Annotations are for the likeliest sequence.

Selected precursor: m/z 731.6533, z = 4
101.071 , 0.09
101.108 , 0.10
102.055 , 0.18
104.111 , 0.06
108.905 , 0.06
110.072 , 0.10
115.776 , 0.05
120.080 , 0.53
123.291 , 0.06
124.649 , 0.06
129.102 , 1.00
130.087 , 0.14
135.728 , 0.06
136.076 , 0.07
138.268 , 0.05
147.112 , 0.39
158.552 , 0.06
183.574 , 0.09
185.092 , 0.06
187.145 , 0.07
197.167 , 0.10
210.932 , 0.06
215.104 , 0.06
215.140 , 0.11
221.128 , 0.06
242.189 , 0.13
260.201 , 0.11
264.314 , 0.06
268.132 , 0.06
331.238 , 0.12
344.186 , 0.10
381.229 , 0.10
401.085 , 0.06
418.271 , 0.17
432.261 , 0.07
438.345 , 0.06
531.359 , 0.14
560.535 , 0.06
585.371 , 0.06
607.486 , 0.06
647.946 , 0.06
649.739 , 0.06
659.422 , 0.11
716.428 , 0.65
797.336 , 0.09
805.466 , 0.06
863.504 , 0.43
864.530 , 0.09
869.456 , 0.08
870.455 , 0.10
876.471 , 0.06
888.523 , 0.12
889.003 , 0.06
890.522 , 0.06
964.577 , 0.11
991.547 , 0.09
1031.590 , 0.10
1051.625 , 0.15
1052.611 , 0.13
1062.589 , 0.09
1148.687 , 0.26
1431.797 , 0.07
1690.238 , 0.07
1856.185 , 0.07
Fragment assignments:
147.11,y1
260.20,y2
331.24,y3
418.27,y4
531.36,y5
659.42,y6
716.43,y7
863.50,y8
432.26,y8++
242.19,b2
585.37,b5
129.10,y1-H2O
130.09,y1-NH3
101.11,a1
344.19,int(LET)
101.07,imm Q
102.06,imm E
110.07,imm H
120.08,imm F
Top candidate: KLETLSLNNNHLRELPSTFGQLSALK
Chance of being right: 90%
Precursor mass error: -2.9 ppm
Share of listed intensity explained: 56%
Source protein: Leucine-rich repeat-containing protein 57 (LRRC57, Q8N9N7)
Residues: 86-111
Taxon: Homo sapiens
Precursor neutral mass: 2922.584 Da
Stretches of unproven order: K1-L2, E3-L5, S6-T18

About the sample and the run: Species sampled: Homo sapiens. Proteins were digested with trypsin. Fragmentation = HCD.